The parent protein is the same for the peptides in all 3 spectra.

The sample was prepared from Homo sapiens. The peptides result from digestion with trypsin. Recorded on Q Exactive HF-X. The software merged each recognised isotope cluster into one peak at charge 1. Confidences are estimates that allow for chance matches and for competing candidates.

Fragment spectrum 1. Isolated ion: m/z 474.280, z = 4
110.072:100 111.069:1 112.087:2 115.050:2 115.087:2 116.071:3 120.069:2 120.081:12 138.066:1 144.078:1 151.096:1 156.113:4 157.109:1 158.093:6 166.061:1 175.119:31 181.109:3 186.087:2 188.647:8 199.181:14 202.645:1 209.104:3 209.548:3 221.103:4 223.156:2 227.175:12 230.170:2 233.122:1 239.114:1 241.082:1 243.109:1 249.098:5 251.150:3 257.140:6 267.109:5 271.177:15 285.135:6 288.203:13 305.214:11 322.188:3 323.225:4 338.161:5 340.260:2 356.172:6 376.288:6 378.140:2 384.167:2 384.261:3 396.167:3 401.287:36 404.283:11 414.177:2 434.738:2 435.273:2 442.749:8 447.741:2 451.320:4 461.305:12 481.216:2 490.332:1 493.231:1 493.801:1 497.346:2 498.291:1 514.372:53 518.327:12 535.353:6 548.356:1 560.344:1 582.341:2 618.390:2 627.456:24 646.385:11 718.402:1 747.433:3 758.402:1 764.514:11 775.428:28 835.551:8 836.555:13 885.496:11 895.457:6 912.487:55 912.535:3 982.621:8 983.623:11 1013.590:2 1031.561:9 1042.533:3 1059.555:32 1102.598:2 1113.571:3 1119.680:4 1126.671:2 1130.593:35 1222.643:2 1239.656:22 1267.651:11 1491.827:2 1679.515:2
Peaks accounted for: 175.119 (y1) | 288.203 (y2) | 401.287 (y3) | 514.372 (y4) | 627.456 (y5) | 764.514 (y6) | 835.551 (y7) | 982.621 (y8) | 1119.680 (y9) | 560.344 (y9++) | 404.283 (b1) | 461.305 (b2) | 518.327 (b3) | 646.385 (b4) | 775.428 (b5) | 912.487 (b6) | 1059.555 (b7) | 1130.593 (b8) | 1267.651 (b9) | 157.109 (y1-H2O) | 158.093 (y1-NH3) | 271.177 (y2-NH3) | 384.261 (y3-NH3) | 497.346 (y4-NH3) | 758.402 (b5-NH3) | 895.457 (b6-NH3) | 447.741 (b6-H2O++) | 1042.533 (b7-NH3) | 1113.571 (b8-NH3) | 376.288 (a1) | 490.332 (a3) | 618.390 (a4) | 747.433 (a5) | 1031.561 (a7) | 1102.598 (a8) | 1239.656 (a9) | 115.050 (int. GG) | 181.109 (int. AH-CO) | 186.087 (int. GQ) | 199.181 (int. LL-CO) | 209.104 (int. AH) | 223.156 (int. HL-CO) | 227.175 (int. LL) | 239.114 (int. EH-CO) | 243.109 (int. GGQ) | 249.098 (int. EH-H2O) | 251.150 (int. HL) | 257.140 (int. HF-CO) | 267.109 (int. EH) | 285.135 (int. HF) | 322.188 (int. AHL) | 340.260 (int. LLI) | 356.172 (int. HFA) | 396.167 (int. EHF-H2O) | 414.177 (int. EHF) | 435.273 (int. AHLL) | 493.231 (int. HFAH) | 110.072 (imm H) | 112.087 (imm R-NH3) | 120.081 (imm F) | 305.214 (whole tag)
Peptide: [TMTpro]-VGGQEHFAHLLILR (99%)

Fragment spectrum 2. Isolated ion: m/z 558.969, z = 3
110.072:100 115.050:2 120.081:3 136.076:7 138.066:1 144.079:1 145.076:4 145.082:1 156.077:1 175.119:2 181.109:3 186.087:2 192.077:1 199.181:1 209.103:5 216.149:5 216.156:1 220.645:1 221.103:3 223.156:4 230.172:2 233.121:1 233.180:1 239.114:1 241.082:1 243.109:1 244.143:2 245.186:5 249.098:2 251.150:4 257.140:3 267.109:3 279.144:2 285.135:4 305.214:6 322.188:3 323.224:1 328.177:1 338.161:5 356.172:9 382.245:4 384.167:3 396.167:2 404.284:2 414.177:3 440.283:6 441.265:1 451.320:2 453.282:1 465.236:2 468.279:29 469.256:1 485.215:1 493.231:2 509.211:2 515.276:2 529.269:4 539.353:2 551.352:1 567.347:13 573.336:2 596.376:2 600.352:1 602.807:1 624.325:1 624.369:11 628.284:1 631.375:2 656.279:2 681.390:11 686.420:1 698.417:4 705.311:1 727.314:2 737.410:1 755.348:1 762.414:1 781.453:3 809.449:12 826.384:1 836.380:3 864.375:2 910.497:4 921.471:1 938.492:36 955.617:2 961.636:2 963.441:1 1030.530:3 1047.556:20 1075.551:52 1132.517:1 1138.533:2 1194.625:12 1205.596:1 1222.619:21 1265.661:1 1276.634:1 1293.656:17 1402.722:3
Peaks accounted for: 245.186 (y2) | 382.245 (y3) | 453.282 (y4) | 600.352 (y5) | 737.410 (y6) | 468.279 (b1) | 567.347 (b2) | 624.369 (b3) | 681.390 (b4) | 809.449 (b5) | 938.492 (b6) | 1075.551 (b7) | 1222.619 (b8) | 1293.656 (b9) | 921.471 (b6-NH3) | 529.269 (b7-H2O++) | 1205.596 (b8-NH3) | 602.807 (b8-H2O++) | 1276.634 (b9-NH3) | 440.283 (a1) | 539.353 (a2) | 596.376 (a3) | 781.453 (a5) | 910.497 (a6) | 1047.556 (a7) | 1194.625 (a8) | 1265.661 (a9) | 115.050 (int. GG) | 181.109 (int. AH-CO) | 186.087 (int. GQ) | 209.103 (int. AH) | 223.156 (int. HL-CO) | 239.114 (int. EH-CO) | 243.109 (int. GGQ) | 249.098 (int. EH-H2O) | 251.150 (int. HL) | 257.140 (int. HF-CO) | 267.109 (int. EH) | 285.135 (int. HF) | 322.188 (int. AHL) | 356.172 (int. HFA) | 396.167 (int. EHF-H2O) | 414.177 (int. EHF) | 469.256 (int. FAHL) | 485.215 (int. EHFA) | 493.231 (int. HFAH) | 110.072 (imm H) | 120.081 (imm F) | 136.076 (imm Y) | 305.214 (whole tag)
Peptide: [TMTpro]-YVGGQEHFAHLL (99%)

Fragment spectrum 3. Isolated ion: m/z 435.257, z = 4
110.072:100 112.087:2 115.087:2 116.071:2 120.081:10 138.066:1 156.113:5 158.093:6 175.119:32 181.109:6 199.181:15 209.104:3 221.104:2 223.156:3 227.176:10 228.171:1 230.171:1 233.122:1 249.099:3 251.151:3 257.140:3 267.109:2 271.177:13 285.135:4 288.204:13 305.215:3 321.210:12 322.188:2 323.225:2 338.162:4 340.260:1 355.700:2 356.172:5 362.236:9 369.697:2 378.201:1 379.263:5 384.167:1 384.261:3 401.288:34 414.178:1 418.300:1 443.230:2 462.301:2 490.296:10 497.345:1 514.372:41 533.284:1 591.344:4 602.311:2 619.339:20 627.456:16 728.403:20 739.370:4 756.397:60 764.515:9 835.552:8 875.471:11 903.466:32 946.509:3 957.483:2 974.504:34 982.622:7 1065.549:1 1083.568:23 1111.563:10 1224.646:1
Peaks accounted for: 175.119 (y1) | 288.204 (y2) | 401.288 (y3) | 514.372 (y4) | 627.456 (y5) | 764.515 (y6) | 835.552 (y7) | 982.622 (y8) | 362.236 (b1) | 490.296 (b2) | 619.339 (b3) | 756.397 (b4) | 903.466 (b5) | 974.504 (b6) | 1111.563 (b7) | 1224.646 (b8) | 158.093 (y1-NH3) | 271.177 (y2-NH3) | 384.261 (y3-NH3) | 497.345 (y4-NH3) | 602.311 (b3-NH3) | 739.370 (b4-NH3) | 369.697 (b4-H2O++) | 443.230 (b5-H2O++) | 957.483 (b6-NH3) | 462.301 (a2) | 591.344 (a3) | 728.403 (a4) | 875.471 (a5) | 946.509 (a6) | 1083.568 (a7) | 181.109 (int. AH-CO) | 199.181 (int. LL-CO) | 209.104 (int. AH) | 223.156 (int. HL-CO) | 227.176 (int. LL) | 249.099 (int. EH-H2O) | 251.151 (int. HL) | 257.140 (int. HF-CO) | 267.109 (int. EH) | 285.135 (int. HF) | 322.188 (int. AHL) | 340.260 (int. LLI) | 356.172 (int. HFA) | 414.178 (int. EHF) | 110.072 (imm H) | 112.087 (imm R-NH3) | 120.081 (imm F) | 305.215 (whole tag)
Peptide: [TMTpro]-GQEHFAHLLILR (99%)

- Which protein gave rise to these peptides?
  Alpha-1-acid glycoprotein 1 (ORM1, P02763).

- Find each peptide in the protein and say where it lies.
  YVGGQEHFAHLL (109-120), VGGQEHFAHLLILR (110-123), GQEHFAHLLILR (112-123).

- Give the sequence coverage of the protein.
  Sequence coverage is 7% (15 of 201 residues).